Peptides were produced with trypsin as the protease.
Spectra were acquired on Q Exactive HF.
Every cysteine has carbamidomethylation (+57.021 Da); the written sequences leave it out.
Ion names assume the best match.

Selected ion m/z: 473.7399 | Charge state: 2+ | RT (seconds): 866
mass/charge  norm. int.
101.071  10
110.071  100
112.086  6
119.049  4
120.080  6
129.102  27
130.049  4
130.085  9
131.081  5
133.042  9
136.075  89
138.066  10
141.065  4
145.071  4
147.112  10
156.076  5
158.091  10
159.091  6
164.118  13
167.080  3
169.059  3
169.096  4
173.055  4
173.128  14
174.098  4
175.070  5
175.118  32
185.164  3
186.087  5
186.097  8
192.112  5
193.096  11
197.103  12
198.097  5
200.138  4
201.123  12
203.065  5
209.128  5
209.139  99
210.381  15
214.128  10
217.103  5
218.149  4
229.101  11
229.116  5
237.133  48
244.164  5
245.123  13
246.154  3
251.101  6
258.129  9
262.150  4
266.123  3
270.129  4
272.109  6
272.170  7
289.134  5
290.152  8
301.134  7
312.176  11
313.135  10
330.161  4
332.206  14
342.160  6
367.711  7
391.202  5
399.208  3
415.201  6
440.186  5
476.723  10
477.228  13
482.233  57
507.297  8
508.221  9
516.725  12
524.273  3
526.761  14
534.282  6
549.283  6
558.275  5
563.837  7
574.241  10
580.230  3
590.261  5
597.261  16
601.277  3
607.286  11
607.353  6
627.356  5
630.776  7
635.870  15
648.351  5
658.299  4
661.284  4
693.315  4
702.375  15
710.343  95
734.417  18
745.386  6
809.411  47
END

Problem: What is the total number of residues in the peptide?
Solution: It has 8 residues.

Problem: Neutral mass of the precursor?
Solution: 945.465 Da [(m/z − 1.00728) × 2].

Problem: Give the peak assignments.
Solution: 175.118 -> y1+ +R, 262.150 -> y2+ +S, 482.233 -> y4+ +GY, 597.261 -> y5+ +D, 710.343 -> y6+ +L, 809.411 -> y7+ +V, 237.133 -> b2+ +HV, 158.091 -> y1-NH3+, 245.123 -> y2-NH3+, 580.230 -> y5-NH3+, 693.315 -> y6-NH3+, 332.206 -> b3-H2O+, 209.139 -> a2+, 173.055 -> internal DG, 201.123 -> internal LD-CO, 229.116 -> internal LD, 251.101 -> internal YS, 110.071 -> immonium H, 112.086 -> immonium R-NH3, 136.075 -> immonium Y

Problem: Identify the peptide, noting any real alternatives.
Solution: HVLDGYSR 99%
Likely co-fragmented peptide: GAHQNVIPASTGAAK, charge 3, m/z 474.59; its peaks: 147.112 -> y1+, 218.149 -> y2+, 266.123 -> b3+, 508.221 -> b5+, 534.282 -> y6+, 702.375 -> y8+